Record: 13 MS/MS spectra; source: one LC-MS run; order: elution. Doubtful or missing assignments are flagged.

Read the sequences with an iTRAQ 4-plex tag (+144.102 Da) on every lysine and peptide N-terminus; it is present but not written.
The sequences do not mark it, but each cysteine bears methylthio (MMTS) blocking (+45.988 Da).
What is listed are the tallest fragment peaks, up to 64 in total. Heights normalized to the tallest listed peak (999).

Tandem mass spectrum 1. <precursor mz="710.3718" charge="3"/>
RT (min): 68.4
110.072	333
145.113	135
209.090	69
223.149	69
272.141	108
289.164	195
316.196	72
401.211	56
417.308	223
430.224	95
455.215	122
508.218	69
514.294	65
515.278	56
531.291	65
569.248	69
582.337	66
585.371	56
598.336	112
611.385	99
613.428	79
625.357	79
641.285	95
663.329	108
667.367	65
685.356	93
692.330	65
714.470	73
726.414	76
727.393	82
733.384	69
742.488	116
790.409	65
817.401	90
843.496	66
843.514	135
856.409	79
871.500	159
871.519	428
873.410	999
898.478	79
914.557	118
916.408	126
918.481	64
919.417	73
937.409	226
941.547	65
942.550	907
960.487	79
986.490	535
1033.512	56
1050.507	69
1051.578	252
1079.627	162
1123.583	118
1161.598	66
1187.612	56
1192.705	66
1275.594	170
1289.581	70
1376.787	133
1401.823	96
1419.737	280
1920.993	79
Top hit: KPVEEAHLGMAM[Oxidation]LENR (70%); KPVEEAHLGM[Oxidation]AMLENR (30%)
The peaks do not settle the modification site.
From protein: Phosphate-binding protein PstS (pstS, A0A2W1JZK2)
Annotated peaks (top candidate): 110.072 [immonium H]; 272.141 [y2-NH3]; 289.164 [y2]; 417.308 [b1]; 455.215 [int. PVEE]; 531.291 [y4]; 613.428 [b3]; 625.357 [b9^2]; 726.414 [b11^2]; 871.519 [b5]; 914.557 [a6]; 919.417 [y8-H2O]; 937.409 [y8]; 942.550 [b6]; 1050.507 [y9]; 1079.627 [b7]; 1192.705 [b8]

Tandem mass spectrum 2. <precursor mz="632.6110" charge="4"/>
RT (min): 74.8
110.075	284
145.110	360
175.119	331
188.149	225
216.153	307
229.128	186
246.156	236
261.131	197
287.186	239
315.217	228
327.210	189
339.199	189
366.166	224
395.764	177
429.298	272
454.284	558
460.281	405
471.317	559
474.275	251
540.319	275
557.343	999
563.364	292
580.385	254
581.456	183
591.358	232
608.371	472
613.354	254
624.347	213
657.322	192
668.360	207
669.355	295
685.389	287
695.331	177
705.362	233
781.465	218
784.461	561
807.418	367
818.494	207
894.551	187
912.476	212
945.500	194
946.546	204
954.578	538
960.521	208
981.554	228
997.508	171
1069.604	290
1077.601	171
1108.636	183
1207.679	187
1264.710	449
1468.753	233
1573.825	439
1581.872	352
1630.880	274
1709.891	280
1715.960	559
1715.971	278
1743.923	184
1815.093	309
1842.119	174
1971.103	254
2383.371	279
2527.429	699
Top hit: AVRHPLQIQDRDGIVQPTIAR (99%)
From protein: GTP cyclohydrolase FolE2 (folE2, A0A2W1K056)
Residues the ladder does not order: A1-V2, P5-Q7, I8-D10, T18-I19
Annotated peaks: 145.110 [cleaved tag]; 175.119 [y1]; 188.149 [a1]; 229.128 [y2-NH3]; 246.156 [y2]; 315.217 [b2]; 454.284 [b3-NH3]; 460.281 [y4]; 471.317 [b3]; 540.319 [y5-NH3]; 557.343 [y5]; 580.385 [a4]; 591.358 [b4-NH3]; 608.371 [b4]; 613.354 [y11^2]; 668.360 [y6-NH3]; 685.389 [y6]; 784.461 [y7]; 954.578 [y9]; 960.521 [y17^2]; 1069.604 [y10]; 1207.679 [y11-H2O]; 1581.872 [y14]; 1630.880 [b13]; 1971.103 [b16]; 2527.429 [p]

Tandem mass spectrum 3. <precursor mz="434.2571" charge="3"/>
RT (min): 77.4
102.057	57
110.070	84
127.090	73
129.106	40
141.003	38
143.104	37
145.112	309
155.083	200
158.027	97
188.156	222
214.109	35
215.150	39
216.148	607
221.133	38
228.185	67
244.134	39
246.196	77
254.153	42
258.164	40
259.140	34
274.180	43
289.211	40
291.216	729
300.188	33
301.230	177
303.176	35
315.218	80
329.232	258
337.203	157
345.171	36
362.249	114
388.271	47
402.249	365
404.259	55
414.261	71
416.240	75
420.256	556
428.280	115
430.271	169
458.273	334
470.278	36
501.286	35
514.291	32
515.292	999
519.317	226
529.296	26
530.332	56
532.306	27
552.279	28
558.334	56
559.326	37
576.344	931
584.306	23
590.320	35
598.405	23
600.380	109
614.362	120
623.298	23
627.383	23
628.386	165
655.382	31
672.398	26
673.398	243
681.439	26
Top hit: ALEGIPGVEK (99%)
From protein: Heavy metal-binding protein (DN052_00160, A0A2W1K3U1)
Residues the ladder does not order: none
Annotated peaks: 155.083 [int. PG]; 216.148 [b1]; 291.216 [y1]; 301.230 [a2]; 329.232 [b2]; 337.203 [y5^2]; 402.249 [y2-H2O]; 420.256 [y2]; 430.271 [a3]; 458.273 [b3]; 515.292 [b4]; 519.317 [y3]; 558.334 [y4-H2O]; 559.326 [y4-NH3]; 576.344 [y4]; 600.380 [a5]; 628.386 [b5]; 655.382 [y5-H2O]; 673.398 [y5]

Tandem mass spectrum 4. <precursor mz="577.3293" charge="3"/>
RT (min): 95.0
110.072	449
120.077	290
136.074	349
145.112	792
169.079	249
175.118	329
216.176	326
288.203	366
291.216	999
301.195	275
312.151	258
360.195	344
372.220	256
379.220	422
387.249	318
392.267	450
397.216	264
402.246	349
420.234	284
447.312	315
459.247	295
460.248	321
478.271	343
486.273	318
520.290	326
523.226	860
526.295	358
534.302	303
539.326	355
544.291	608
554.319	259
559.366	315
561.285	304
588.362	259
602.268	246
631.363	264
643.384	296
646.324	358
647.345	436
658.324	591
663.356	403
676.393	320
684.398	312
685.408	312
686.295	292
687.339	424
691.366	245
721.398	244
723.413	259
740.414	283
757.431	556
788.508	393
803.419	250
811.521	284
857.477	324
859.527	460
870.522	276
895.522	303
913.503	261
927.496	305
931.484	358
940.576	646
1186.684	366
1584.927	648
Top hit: VNADFVEKFTK (99%)
From protein: ATP synthase subunit alpha (atpA, B5ER44)
Residues the ladder does not order: V1-D4
Annotated peaks: 291.216 [y1]; 392.267 [y2]; 539.326 [y3]; 544.291 [b4]; 691.366 [b5]; 811.521 [y4]; 940.576 [y5]; 1186.684 [y7]

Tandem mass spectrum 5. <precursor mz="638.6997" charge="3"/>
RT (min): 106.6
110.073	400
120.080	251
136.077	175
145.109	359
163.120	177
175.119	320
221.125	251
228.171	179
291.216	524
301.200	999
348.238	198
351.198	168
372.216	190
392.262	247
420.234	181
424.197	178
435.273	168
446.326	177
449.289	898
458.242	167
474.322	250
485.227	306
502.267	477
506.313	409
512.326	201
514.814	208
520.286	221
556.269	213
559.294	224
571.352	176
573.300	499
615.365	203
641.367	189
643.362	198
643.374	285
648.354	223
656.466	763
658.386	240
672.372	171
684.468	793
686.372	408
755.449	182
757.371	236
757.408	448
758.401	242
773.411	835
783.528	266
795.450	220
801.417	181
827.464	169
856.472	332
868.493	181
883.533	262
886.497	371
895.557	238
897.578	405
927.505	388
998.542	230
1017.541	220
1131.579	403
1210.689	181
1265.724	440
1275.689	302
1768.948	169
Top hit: GKPIVNMLSLAPTER (99%)
From protein: DNA gyrase subunit A (gyrA, A0A077CYA0)
Residues the ladder does not order: G1-K2, T13-E14
Annotated peaks: 145.109 [cleaved tag]; 175.119 [y1]; 446.326 [a2]; 449.289 [b6^2]; 458.242 [int. IVNM]; 474.322 [b2]; 485.227 [y4-NH3]; 502.267 [y4]; 514.814 [b7^2]; 556.269 [y5-NH3]; 571.352 [b8^2]; 573.300 [y5]; 656.466 [a4]; 672.372 [y12^2]; 684.468 [b4]; 686.372 [y6]; 755.449 [b12^2]; 773.411 [y7]; 783.528 [b5]; 868.493 [y8-H2O]; 886.497 [y8]; 897.578 [b6]; 1017.541 [y9]; 1131.579 [y10]

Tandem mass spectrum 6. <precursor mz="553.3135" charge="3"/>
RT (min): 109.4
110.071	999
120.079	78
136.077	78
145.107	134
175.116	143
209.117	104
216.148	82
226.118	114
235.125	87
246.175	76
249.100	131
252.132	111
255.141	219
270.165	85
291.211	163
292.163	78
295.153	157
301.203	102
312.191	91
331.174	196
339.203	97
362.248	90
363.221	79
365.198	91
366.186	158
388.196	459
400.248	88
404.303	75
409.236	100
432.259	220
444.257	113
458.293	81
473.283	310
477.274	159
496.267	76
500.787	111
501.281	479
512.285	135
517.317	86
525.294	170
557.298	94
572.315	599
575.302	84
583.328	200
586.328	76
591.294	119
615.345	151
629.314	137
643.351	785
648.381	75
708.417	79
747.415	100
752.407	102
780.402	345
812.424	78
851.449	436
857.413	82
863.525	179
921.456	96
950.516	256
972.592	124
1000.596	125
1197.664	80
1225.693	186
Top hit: GEGIAAHAVVLIQHV (99%)
From protein: 2-C-methyl-D-erythritol 2,4-cyclodiphosphate synthase (ispF, A0A2W1KTH7)
Residues the ladder does not order: G1-E2, L11-Q13, H14-V15
Annotated peaks: 110.071 [immonium H]; 145.107 [cleaved tag]; 255.141 [y2]; 331.174 [b2]; 388.196 [b3]; 473.283 [a4]; 501.281 [b4]; 525.294 [b10^2]; 572.315 [b5]; 643.351 [b6]; 780.402 [b7]; 851.449 [b8]; 950.516 [b9]

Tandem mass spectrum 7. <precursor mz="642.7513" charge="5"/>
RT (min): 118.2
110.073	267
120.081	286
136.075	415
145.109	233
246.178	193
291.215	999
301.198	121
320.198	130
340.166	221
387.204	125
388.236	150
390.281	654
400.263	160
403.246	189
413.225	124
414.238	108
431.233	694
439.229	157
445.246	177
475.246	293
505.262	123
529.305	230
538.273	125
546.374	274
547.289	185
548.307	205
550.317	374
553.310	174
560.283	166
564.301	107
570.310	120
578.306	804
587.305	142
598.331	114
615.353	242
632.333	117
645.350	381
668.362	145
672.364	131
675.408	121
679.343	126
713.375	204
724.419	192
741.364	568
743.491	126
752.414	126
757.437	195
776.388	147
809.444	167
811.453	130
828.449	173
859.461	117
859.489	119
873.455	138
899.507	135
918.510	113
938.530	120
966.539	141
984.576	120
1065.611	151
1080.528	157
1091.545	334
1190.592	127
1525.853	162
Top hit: GTQFYPGANVGIGKDHTLFATAEGVVK (90%)
From protein: Large ribosomal subunit protein bL27 (rpmA, B5ELU3)
Residues the ladder does not order: G1-Q3, P6-N9, V10-L18, F19-A22, G24-V25
Annotated peaks: 110.073 [immonium H]; 120.081 [immonium F]; 136.075 [immonium Y]; 145.109 [cleaved tag]; 291.215 [y1]; 390.281 [y2]; 403.246 [a3]; 413.225 [b3-H2O]; 431.233 [b3]; 439.229 [int. PGANV]; 546.374 [y4]; 578.306 [b4]; 675.408 [y5]; 713.375 [a5]; 741.364 [b5]; 1065.611 [y9]; 1080.528 [b9]

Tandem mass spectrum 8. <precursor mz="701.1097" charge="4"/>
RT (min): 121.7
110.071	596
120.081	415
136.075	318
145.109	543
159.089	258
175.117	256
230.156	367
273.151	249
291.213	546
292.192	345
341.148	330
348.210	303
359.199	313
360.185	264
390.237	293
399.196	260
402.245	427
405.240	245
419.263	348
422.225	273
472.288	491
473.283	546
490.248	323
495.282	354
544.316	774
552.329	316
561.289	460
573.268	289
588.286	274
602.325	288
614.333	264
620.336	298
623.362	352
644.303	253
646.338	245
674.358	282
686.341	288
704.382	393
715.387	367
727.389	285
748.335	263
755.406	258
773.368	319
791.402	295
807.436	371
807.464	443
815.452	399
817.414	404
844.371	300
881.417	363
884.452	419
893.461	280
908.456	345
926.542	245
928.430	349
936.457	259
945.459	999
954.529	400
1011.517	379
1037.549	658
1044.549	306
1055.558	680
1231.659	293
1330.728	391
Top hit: FKNEFTLANPDQVQFM[Oxidation]DISPR (90%)
From protein: DNA-directed RNA polymerase subunit beta (rpoB, B5ELX2)
Residues the ladder does not order: F1-E4, L7-Q14, F15-D17, S19-P20
Annotated peaks: 120.081 [immonium F]; 145.109 [cleaved tag]; 175.117 [y1]; 359.199 [y3]; 472.288 [y4]; 773.368 [y13-NH3^2]; 807.464 [b4]; 817.414 [y7-CH4SO]; 881.417 [y7]; 954.529 [b5]; 1037.549 [b6-H2O]; 1044.549 [y9-CH4SO]; 1055.558 [b6]

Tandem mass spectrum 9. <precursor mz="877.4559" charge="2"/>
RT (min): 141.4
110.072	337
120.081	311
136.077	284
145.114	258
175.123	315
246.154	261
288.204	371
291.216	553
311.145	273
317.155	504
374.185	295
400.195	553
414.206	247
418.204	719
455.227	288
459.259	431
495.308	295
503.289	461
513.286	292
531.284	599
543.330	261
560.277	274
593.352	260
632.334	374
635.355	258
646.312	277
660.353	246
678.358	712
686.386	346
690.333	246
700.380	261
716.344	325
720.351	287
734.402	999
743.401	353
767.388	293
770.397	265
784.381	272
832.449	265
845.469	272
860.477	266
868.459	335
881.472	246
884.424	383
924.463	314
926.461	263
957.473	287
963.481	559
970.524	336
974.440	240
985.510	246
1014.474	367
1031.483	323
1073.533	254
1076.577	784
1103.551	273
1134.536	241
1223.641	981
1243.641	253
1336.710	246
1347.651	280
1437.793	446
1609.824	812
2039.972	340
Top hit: GDTIFLNDGFIELR (90%)
From protein: Pyruvate kinase (pyk, B7JBQ7)
Residues the ladder does not order: G1-D2, N7-E12, L13-R14
Annotated peaks: 120.081 [immonium F]; 288.204 [y2]; 317.155 [b2]; 400.195 [b3-H2O]; 418.204 [b3]; 503.289 [int. FIEL]; 513.286 [b4-H2O]; 531.284 [b4]; 660.353 [b5-H2O]; 678.358 [b5]; 868.459 [p-H2O^2]; 963.481 [y8]; 1076.577 [y9]; 1223.641 [y10]; 1336.710 [y11]; 1437.793 [y12]

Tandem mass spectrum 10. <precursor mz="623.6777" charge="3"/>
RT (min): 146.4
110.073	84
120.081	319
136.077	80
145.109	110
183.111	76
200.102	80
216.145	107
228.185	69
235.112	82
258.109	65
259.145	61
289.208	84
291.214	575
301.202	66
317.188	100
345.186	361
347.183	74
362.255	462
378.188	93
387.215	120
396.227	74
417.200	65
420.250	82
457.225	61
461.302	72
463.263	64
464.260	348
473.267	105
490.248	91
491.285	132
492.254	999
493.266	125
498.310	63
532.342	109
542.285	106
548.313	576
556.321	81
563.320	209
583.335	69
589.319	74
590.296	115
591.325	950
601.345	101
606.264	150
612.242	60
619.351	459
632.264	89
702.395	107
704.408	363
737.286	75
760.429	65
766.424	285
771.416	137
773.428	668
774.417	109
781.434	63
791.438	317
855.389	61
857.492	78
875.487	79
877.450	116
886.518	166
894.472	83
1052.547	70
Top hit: AEFVLSIAQFAGEAK (99%)
From protein: NADH-quinone oxidoreductase (DN052_09460, A0A2W1KE82)
Residues the ladder does not order: I7-A8
Annotated peaks: 120.081 [immonium F]; 145.109 [cleaved tag]; 200.102 [int. AQ]; 216.145 [b1]; 258.109 [int. AGE]; 291.214 [y1]; 345.186 [b2]; 362.255 [y2]; 464.260 [a3]; 491.285 [y3]; 492.254 [b3]; 548.313 [y4]; 591.325 [b4]; 601.345 [y5-H2O]; 619.351 [y5]; 704.408 [b5]; 766.424 [y6]; 773.428 [b6-H2O]; 791.438 [b6]; 877.450 [y7-NH3]; 886.518 [b7-H2O]; 894.472 [y7]

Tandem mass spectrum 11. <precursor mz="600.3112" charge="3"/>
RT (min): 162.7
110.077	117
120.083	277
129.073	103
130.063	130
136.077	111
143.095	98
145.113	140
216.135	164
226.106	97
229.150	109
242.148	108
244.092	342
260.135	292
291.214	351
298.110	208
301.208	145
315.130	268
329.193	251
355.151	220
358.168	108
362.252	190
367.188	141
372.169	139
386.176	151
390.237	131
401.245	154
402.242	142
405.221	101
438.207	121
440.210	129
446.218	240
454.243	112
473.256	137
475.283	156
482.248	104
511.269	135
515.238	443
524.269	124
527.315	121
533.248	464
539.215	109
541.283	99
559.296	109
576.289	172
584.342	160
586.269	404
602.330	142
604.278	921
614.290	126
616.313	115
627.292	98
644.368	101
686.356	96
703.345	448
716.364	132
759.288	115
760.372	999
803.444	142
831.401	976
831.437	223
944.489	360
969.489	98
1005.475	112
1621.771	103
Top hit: DWSAVGALAAQDAGLLP (99%)
From protein: NAD(P)-dependent oxidoreductase (DN052_07925, A0A2W1KPB3)
Residues the ladder does not order: A9-L15, L16-P17
Annotated peaks: 229.150 [y2]; 242.148 [int. GAL]; 244.092 [int. QD]; 260.135 [b1]; 315.130 [int. AQD]; 446.218 [b2]; 515.238 [b3-H2O]; 533.248 [b3]; 576.289 [a4]; 586.269 [b4-H2O]; 604.278 [b4]; 703.345 [b5]; 760.372 [b6]; 831.401 [b7]; 944.489 [b8]

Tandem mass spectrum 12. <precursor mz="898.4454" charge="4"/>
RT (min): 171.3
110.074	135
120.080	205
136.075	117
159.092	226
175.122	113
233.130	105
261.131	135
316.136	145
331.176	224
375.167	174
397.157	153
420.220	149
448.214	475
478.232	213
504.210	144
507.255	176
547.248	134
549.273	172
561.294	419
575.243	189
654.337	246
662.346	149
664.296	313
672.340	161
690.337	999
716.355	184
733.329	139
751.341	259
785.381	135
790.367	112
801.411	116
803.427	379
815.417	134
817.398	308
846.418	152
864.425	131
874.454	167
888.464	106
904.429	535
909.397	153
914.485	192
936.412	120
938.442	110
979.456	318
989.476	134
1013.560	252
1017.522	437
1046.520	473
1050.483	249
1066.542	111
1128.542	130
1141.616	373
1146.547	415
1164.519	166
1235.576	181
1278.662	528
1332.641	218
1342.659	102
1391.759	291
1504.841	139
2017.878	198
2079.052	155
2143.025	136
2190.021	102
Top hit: SSEIEIADGVFGVPYNEALLHQVVVAQM[Oxidation]AGMR (50%); SSEIEIADGVFGVPYNEALLHQVVVAQMAGM[Oxidation]R (40%)
The peaks do not settle the modification site.
From protein: Large ribosomal subunit protein uL4 (rplD, B5ELY0)
Annotated peaks (top candidate): 110.074 [immonium H]; 120.080 [immonium F]; 136.075 [immonium Y]; 175.122 [y1]; 375.167 [int. PYN]; 420.220 [a3]; 448.214 [b3]; 561.294 [b4]; 575.243 [int. PYNEA]; 662.346 [a5]; 672.340 [b5-H2O]; 690.337 [b5]; 803.427 [b6]; 815.417 [y8-CH4SO]; 874.454 [b7]; 914.485 [y9-CH4SO]; 989.476 [b8]; 1046.520 [b9]; 1278.662 [y12-CH4SO]; 1342.659 [y12]; 2079.052 [y19-CH4SO]; 2143.025 [y19]

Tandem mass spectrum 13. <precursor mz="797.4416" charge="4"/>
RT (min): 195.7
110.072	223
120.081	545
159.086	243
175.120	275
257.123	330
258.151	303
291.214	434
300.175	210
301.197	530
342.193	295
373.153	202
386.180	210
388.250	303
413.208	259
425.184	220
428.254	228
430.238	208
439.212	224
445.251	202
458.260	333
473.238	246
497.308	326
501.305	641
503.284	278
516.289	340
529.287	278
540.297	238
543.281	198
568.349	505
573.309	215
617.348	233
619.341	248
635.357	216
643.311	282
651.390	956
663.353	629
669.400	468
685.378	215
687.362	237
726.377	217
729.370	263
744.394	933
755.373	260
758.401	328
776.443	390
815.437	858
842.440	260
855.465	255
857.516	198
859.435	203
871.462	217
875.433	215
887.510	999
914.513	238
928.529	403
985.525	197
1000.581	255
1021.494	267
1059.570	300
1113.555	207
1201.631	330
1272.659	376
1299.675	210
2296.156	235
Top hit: GVPVATFAIGAAGAANAALFAAAMLAGADAALAR (90%)
From protein: N5-carboxyaminoimidazole ribonucleotide mutase (purE, A0A2W1KTR3)
Residues the ladder does not order: G1-V2, P3-V4, F7-A8, G10-F20, A28-D29, A30-A33
Annotated peaks: 120.081 [immonium F]; 175.120 [y1]; 257.123 [int. AAN]; 301.197 [b2]; 497.308 [b4]; 501.305 [y5]; 568.349 [b5]; 651.390 [b6-H2O]; 669.400 [b6]; 687.362 [y7]; 726.377 [y8-H2O]; 744.394 [y8]; 758.401 [y16-NH3^2]; 815.437 [y9]; 887.510 [b8]; 928.529 [y10]; 985.525 [y22-H2O^2]; 1000.581 [b9]; 1059.570 [y11]; 1113.555 [y12-NH3]; 1201.631 [y13]; 1272.659 [y14]

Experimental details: The sample was obtained from Acidithiobacillus ferrooxidans ATCC 53993. The study asks how the biomining acidophile Acidithiobacillus ferrooxidans ATCC 53993 copes with high cadmium concentrations. Cells grown without cadmium, cells adapted to 100 mM CdSO4 and cells given a 60 min shock in 75 mM CdSO4 were compared by iTRAQ 4-plex quantitative proteomics. The three labelled samples were pooled into one mix, which was injected three times as technical replicates. Digestion of the proteins employed trypsin. MS instrument: TripleTOF 5600.